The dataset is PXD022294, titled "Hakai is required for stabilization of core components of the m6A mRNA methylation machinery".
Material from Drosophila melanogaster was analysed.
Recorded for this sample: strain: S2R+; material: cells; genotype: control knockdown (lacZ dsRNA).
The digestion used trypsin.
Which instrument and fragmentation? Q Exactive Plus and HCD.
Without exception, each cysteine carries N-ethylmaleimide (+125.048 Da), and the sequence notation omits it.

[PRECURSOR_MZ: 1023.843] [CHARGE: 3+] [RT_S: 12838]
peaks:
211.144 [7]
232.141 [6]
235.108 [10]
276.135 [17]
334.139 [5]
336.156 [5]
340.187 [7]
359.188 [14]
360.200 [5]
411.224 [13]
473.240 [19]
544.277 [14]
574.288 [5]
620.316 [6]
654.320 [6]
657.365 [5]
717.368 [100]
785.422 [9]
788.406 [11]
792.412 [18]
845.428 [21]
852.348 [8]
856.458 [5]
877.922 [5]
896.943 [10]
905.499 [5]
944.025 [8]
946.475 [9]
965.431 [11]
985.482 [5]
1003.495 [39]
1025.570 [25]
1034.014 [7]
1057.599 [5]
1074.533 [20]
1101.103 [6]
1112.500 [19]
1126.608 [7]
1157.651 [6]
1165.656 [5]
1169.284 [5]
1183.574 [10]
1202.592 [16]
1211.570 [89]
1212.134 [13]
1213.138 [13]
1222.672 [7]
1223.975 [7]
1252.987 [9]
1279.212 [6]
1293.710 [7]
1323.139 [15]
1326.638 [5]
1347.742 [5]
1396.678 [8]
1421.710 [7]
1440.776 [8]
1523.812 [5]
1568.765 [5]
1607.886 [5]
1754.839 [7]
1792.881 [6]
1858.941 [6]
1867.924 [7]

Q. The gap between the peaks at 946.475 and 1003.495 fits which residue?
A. The observed gap, 57.020, agrees with the residue mass of glycine (G), 57.021.

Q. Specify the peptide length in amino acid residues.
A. Length: 28 residues.

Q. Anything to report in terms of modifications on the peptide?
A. No, none.

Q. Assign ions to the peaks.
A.
ion	m/z
y2 +GR	232.141
y3 +Q	360.200
y5 +PY	620.316
y6 +P	717.368
y6²⁺	359.188
y7 +A	788.406
y8 +G	845.428
y9 +T	946.475
y10 +G	1003.495
y11 +A	1074.533
y12 +Q	1202.592
y18	1858.941
b7	852.348
b8 +L	965.431
b9 +F	1112.500
b10 +V	1211.570
b12 +PL	1421.710
b13 +F	1568.765
b15 +DA	1754.839
b15²⁺	877.922
b16 +I	1867.924
b18²⁺ +QA	1034.014
y10-H2O	985.482
a10	1183.574
internal-PL	211.144
internal-FDA	334.139
internal-PLFD	473.240
internal-PLFDA	544.277
internal-PLFDAI	657.365

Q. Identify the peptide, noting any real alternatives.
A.
1) RSNYDTDLFVPLFDAIQAGTGAPPYQGR: 0.99

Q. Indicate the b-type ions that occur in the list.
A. b7, b8, b9, b10, b12, b13, b15, b16 and b18.